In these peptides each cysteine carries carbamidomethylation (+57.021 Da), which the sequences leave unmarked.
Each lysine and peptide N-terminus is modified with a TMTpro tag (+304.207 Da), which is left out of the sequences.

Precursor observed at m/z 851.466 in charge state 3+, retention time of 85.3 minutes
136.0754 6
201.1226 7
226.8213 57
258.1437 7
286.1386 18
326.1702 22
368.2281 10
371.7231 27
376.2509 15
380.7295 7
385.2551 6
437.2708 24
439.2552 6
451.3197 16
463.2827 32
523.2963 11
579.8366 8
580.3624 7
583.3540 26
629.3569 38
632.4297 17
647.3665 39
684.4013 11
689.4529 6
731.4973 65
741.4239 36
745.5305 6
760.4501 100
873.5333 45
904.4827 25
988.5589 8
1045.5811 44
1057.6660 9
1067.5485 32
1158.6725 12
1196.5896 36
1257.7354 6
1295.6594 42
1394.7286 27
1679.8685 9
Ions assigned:
385.2551: y3 +PLR
583.3540: y5 +PT
684.4013: y6 +T
741.4239: y7 +G
904.4827: y8 +Y
1067.5485: y9 +Y
1196.5896: y10 +E
1295.6594: y11 +V
1394.7286: y12 +V
1679.8685: y15 +DGI
376.2509: b1 +A
463.2827: b2 +S
647.3665: b4 +PS
760.4501: b5 +L
873.5333: b6 +L
988.5589: b7 +D
1045.5811: b8 +G
1158.6725: b9 +I
1257.7354: b10 +V
368.2281: y3-NH3
629.3569: b4-H2O
201.1226: internal-SL
286.1386: internal-LDG
136.0754: immonium Y
Proposed sequence: ASPSLLDGIVVEYYGTPTPLR, firm, 99%
Monoisotopic mass: 2551.3858 Da
Intensity explained: 68%
Bond coverage: 16 of 20
Neutral mass: 2551.376 Da

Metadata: The digestion used trypsin. Instrument used: Orbitrap Fusion Lumos.